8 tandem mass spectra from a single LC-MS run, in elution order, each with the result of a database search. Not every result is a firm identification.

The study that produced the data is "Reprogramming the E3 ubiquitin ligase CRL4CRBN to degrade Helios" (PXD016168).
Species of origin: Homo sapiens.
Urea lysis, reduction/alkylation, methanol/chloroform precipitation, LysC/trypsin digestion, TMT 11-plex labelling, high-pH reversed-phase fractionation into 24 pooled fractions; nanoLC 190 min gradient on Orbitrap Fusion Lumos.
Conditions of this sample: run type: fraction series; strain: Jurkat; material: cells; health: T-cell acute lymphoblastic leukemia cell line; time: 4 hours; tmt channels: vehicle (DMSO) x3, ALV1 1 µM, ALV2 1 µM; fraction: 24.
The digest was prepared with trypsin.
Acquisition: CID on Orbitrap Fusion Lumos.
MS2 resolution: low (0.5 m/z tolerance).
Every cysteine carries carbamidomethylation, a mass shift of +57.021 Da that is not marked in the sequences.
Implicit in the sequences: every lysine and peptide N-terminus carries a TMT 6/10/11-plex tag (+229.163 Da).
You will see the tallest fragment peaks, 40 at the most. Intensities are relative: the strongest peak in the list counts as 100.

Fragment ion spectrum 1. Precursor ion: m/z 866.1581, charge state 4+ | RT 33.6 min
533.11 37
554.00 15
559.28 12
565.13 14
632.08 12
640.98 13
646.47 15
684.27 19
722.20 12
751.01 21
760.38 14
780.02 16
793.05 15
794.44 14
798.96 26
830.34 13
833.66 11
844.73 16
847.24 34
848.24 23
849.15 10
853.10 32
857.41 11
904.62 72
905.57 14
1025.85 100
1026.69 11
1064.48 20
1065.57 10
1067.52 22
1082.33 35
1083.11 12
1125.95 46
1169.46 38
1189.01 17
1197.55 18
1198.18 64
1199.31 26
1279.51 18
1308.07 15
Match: EEASNSGYGSSINQDAGFHTN(deam)GTGHGNLRPR with an M+1 precursor
Assignment confidence: 0.55
Could also be: none of these, probability 0.45
Peak identities: y10^2+ 533.11, b3 559.28, y16^3+ 565.13, b4 646.47, y19^3+ 684.27, y21^3+ 751.01, b5 760.38, y22^3+ 780.02, y23^3+ 798.96, b6-17 830.34, y16^2+ or b6 847.24, y24^3+ 853.10, y17^2+ 904.62, y19^2+ 1025.85, y10 1064.48, y10 13C 1065.57, b8 1067.52, y20^2+ 1082.33, y21^2+ 1125.95, y22^2+ 1169.46, y23^2+ 1197.55, y24^2+ 1279.51, y25^2+ 1308.07

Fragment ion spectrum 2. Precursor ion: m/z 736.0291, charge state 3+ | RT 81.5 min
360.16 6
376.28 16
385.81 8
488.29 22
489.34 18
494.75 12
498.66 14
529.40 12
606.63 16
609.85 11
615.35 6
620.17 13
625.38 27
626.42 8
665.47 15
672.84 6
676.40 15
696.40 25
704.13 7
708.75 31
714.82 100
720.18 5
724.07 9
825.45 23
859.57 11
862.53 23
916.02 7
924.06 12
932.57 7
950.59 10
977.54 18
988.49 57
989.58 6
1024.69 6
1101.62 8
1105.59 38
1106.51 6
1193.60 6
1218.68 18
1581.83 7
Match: LGEFGEDQIYEAHQQGR
Assignment confidence: 0.99
Could also be: none close
Elemental formula: C93[13C]4H145N26[15N]O32; Taxon: Homo sapiens; Residues the ladder does not order: G2-E3, G5-E6, Q15-R17
Peak identities: y3 360.16, y4 488.29, y8^2+ 494.75, b3 529.40, b9^2+ 609.85, y10^2+ 615.35, y5 625.38, y5 13C 626.42, y11^2+ 672.84, b4 676.40, y6 696.40, y7 825.45, b6 862.53, y16^2+ 932.57, b7 977.54, y8 988.49, y8 13C 989.58, y9 1101.62, b8 1105.59, b8 13C 1106.51, b9 1218.68, b12 1581.83

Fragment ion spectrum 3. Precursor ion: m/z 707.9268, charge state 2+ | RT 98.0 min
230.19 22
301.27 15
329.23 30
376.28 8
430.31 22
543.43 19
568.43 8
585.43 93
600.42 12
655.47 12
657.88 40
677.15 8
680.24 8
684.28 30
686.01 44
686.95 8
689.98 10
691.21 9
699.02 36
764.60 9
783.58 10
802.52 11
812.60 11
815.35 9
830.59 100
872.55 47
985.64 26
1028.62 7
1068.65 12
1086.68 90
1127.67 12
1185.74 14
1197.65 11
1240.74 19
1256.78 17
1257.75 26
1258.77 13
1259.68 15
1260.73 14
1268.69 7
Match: VTLGTQ(deam)PTVLR
Assignment confidence: 0.95
Could also be: none close
Elemental formula: C60[13C]4H112N15[15N]O19; Taxon: Homo sapiens; Residues the ladder does not order: T5-Q6, P7-T8
Peak identities: a1 301.27, b1 329.23, b2 430.31, b3 543.43, y5-17 568.43, y5 585.43, b4 600.42, p-18^2+ 699.02, a6 802.52, b6-18 812.60, b6 830.59, y8 872.55, y9 985.64, b8 1028.62, y10-18 1068.65, y10 1086.68, b9 1127.67, b10 1240.74

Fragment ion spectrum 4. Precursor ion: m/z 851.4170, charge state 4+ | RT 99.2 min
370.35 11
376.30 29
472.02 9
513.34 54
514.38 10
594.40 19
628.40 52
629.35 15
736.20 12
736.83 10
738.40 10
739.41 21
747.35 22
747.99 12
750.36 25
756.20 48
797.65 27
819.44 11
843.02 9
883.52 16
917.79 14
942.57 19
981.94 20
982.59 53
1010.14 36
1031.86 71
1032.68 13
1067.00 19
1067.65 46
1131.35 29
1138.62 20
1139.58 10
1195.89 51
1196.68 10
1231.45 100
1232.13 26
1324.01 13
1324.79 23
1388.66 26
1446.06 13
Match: EYVELCDAAGRPDQEVAQEAWQN(deam)HK
Assignment confidence: 0.80
Could also be: EYVELCDAAGRPDQEVAQEAWQ(deam)NHK, probability 0.10
Positional isomers that this scan does not fully resolve.
Taxon: Homo sapiens
Peak identities under the best match: y1 376.30, y5^2+ 472.02, y2 513.34, y2 13C 514.38, y3 628.40, y3 13C 629.35, y4-18 738.40, y4-17 739.41, b11^2+ 747.35, b4 750.36, y18^3+ or y4 756.20, b14^2+ 917.79, y5 942.57, b15^2+ 981.94, b24^3+ 1010.14, b16^2+ 1031.86, b17^2+ 1067.00, b18^2+ 1131.35, b7 1138.62, b7 13C 1139.58, b19^2+ 1195.89, b20^2+ 1231.45, b21^2+ 1324.01, b23^2+ 1446.06

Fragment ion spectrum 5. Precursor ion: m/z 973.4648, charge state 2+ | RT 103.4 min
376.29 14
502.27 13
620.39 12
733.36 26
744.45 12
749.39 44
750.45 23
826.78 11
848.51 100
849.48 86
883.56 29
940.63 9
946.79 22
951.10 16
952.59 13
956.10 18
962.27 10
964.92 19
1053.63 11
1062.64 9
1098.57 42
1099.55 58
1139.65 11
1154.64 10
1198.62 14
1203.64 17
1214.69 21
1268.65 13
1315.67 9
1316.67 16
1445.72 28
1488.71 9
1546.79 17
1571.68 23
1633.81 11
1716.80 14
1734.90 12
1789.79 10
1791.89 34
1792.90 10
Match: CMVEVPQELETSTGH
Assignment confidence: 0.85
Could also be: none of these, probability 0.15
Elemental formula: C78[13C]4H133N20[15N]O29S2; Taxon: Homo sapiens; Residues the ladder does not order: C1-V3, P6-E8, T11-H15
Peak identities: y5 502.27, b3 620.39, y7 744.45, b4 749.39, b4 13C 750.45, b5 848.51, y10 1098.57, b9 1315.67, b13-17 1716.80

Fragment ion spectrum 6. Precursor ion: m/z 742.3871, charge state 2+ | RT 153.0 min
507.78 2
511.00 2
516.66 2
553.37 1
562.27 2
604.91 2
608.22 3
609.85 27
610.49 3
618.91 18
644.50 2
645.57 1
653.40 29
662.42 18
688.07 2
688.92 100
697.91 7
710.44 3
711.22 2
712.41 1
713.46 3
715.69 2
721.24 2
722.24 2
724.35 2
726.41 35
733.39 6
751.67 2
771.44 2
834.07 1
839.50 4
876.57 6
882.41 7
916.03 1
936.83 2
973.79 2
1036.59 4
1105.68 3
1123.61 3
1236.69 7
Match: LQLEYCSLSAA
Assignment confidence: 0.90
Could also be: none close
Elemental formula: C62[13C]4H107N14[15N]O21S; Taxon: Homo sapiens; Residues the ladder does not order: L1-E4, S9-A11
Peak identities: y6 608.22, b4 713.46, p-18^2+ 733.39, b5 876.57, y8-18 882.41, b6 1036.59, b7-18 1105.68, b7 1123.61, b8 1236.69

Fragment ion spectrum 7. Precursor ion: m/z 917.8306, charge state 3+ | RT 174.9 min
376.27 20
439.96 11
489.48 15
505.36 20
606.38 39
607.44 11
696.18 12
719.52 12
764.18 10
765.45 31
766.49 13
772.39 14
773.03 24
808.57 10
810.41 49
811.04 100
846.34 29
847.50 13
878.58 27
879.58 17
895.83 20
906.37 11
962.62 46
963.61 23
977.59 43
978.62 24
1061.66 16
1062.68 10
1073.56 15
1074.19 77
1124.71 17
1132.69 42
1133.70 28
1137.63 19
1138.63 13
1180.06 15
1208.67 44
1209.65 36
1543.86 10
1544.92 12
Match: unknown

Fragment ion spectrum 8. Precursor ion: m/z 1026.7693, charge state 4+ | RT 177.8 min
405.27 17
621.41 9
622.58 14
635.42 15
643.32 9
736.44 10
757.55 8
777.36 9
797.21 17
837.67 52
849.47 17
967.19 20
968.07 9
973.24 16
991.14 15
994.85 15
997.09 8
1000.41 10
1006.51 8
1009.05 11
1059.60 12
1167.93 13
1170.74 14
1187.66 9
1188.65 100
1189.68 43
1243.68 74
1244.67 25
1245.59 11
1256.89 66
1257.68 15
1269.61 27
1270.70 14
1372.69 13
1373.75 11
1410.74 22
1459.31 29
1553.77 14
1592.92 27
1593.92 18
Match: ALDEVTS(fo)SQPPPLPPPPPPAQETQEPSPILDSEETR
Assignment confidence: 0.15
Could also be: ALDEVTSS(fo)QPPPLPPPPPPAQETQEPSPILDSEETR, probability 0.10; ALDEVT(fo)SSQPPPLPPPPPPAQETQEPSPILDSEETR, probability 0.10; none of these, probability 0.65
Positional isomers that this scan does not fully resolve.
Peak identities under the best match: y3 405.27, y5 621.41, y11^2+ 622.58, y6 736.44, b5 757.55, b13^2+ 797.21, y7 849.47, b17^2+ 991.14, y9 1059.60, b9-18 1170.74, b21^2+ 1187.66, b9 1188.65, b9 13C 1189.68, y11 1243.68, y11 13C 1244.67, y23^2+ 1256.89, y12 1372.69, y12 13C 1373.75, b13 1592.92, b13 13C 1593.92